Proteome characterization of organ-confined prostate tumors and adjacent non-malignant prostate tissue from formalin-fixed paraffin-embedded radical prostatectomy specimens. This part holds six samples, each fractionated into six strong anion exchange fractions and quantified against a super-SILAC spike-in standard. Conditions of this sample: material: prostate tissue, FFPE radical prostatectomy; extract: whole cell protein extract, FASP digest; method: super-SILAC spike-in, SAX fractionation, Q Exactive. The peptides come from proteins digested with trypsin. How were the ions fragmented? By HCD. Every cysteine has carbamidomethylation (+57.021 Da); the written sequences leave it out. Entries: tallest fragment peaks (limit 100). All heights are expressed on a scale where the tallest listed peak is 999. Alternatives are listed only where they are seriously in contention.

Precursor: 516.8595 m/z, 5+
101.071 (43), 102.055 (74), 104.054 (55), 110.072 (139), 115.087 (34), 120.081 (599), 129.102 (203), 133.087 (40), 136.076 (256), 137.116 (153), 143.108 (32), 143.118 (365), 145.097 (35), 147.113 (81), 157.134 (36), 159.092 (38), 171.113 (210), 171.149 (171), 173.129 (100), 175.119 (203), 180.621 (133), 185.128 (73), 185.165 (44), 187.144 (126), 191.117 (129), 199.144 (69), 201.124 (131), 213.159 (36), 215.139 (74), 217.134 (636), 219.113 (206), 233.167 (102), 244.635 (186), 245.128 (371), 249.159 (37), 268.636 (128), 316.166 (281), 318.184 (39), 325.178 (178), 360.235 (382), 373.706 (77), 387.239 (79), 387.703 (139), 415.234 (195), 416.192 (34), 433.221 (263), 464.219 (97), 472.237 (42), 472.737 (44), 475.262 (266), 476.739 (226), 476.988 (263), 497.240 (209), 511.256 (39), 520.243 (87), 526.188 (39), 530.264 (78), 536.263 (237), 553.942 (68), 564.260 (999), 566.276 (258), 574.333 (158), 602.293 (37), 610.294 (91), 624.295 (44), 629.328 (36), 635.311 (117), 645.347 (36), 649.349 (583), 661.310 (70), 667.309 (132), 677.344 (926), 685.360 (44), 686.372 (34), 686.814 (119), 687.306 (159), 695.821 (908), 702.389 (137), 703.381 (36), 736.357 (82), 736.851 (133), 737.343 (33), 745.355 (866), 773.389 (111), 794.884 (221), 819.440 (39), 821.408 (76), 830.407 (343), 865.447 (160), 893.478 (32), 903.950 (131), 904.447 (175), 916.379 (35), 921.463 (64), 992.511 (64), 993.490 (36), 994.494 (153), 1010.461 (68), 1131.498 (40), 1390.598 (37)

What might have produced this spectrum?
  FREMIPFAVVGSDHEYQVN[+0.9840]GKR | confident, 99%

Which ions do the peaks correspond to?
{"imm. Q": 101.07, "imm. E": 102.06, "imm. M": 104.05, "imm. H": 110.07, "imm. F": 120.08, "imm. Y": 136.08, "int(AV-CO)": 143.12, "y4³⁺": 159.09, "int(AV)": 171.11, "int(VV-CO)": 171.15, "y1": 175.12, "y3²⁺": 180.62, "int(FA-CO)": 191.12, "int(VV)": 199.14, "int(PF-CO)": 217.13, "int(FA)": 219.11, "int(PF)": 245.13, "int(PFA)": 316.17, "int(FAV)": 318.18, "y3": 360.24, "b6²⁺": 387.70, "int(PFAV)": 415.23, "y10³⁺": 416.19, "b3": 433.22, "y12³⁺": 464.22, "y4": 475.26, "y13³⁺": 497.24, "int(EYQV)": 520.24, "y14³⁺": 530.26, "a4": 536.26, "y15³⁺": 553.94, "b4": 564.26, "y9²⁺": 566.28, "y5": 574.33, "y17³⁺": 635.31, "a5": 649.35, "y11²⁺": 667.31, "b5": 677.34, "y6-NH3": 685.36, "y12-H2O²⁺": 686.81, "y12-NH3²⁺": 687.31, "y12²⁺": 695.82, "y6": 702.39, "y13-H2O²⁺": 736.36, "y13-NH3²⁺": 736.85, "y13²⁺": 745.36, "y14²⁺": 794.88, "y15-H2O²⁺": 821.41, "y15²⁺": 830.41, "y7": 865.45, "y16²⁺": 903.95, "b7-NH3": 904.45, "b7": 921.46, "b8": 992.51, "y8": 994.49}

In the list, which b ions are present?
b3, b4, b5, b6, b7 and b8.

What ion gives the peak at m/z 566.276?
Peak at m/z 566.276, assigned y9²⁺: the last 9 residues (HEYQVNGKR), charge 2+.

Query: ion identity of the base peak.
The signal at m/z 564.260 is annotated b4: the first 4 residues (FREM), charge 1+.

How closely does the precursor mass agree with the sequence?
The theoretical value, m/z 516.8591, yields a relative error of +0.8 ppm.